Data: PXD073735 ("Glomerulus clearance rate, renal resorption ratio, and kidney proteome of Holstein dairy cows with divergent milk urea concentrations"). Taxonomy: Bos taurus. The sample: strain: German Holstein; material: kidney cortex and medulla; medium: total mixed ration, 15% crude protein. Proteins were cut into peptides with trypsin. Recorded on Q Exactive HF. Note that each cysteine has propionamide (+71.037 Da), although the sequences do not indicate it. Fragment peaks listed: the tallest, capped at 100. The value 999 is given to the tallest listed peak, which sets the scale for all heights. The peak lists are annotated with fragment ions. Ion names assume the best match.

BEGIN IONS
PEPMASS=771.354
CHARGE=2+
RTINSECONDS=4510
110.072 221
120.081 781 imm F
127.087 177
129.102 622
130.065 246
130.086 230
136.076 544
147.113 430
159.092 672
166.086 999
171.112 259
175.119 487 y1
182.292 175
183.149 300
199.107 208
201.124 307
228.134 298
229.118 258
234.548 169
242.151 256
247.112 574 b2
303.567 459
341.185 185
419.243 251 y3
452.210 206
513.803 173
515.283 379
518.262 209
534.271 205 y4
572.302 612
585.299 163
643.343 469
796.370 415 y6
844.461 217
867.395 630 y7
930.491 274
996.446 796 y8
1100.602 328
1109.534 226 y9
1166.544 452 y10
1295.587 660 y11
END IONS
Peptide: VM[Oxidation]EGLEAFDDLMR
Probability correct: 0.99
Calculated mass: 1540.6902 Da
Explained intensity: 35%
Backbone bonds with an ion: 9 of 12
Protein: Prostaglandin E synthase 2 (PTGES2, Q66LN0)
Protein positions: 340-352
Organism: Bos taurus
Precursor neutral mass: 1540.693 Da
Stretches of unproven order: V1-M2, F8-D9, L11-M12